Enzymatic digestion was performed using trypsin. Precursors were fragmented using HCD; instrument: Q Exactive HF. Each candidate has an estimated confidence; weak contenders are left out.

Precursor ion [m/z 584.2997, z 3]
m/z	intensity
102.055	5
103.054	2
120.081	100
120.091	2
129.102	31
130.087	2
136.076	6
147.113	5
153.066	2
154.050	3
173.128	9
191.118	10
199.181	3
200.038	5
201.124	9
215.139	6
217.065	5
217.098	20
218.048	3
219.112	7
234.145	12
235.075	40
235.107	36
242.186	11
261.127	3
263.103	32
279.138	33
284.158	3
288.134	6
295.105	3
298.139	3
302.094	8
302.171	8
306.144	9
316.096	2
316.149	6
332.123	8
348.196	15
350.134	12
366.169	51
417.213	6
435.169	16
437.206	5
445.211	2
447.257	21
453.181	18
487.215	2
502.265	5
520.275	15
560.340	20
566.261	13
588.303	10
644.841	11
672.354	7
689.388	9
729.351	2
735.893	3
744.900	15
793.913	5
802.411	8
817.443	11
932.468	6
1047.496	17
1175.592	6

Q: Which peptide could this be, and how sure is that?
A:
1. FDSILKDN(deam)GAEIVNSK	99%

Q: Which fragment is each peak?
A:
m/z 102.055: immonium E
m/z 120.081: immonium F
m/z 129.102: y1-H2O
m/z 130.087: y1-NH3
m/z 147.113: y1
m/z 173.128: int SI-CO
m/z 201.124: int SI
m/z 234.145: y2
m/z 235.107: a2
m/z 242.186: int LK
m/z 263.103: b2
m/z 298.139: int DSI-H2O
m/z 316.149: int DSI
m/z 332.123: b3-H2O
m/z 350.134: b3
m/z 445.211: b4-H2O
m/z 447.257: y4
m/z 560.340: y5
m/z 588.303: y11++
m/z 644.841: y12++
m/z 672.354: y6-NH3
m/z 689.388: y6
m/z 735.893: y14-H2O++
m/z 744.900: y14++
m/z 802.411: y15++
m/z 817.443: y8
m/z 932.468: y9
m/z 1047.496: y10
m/z 1175.592: y11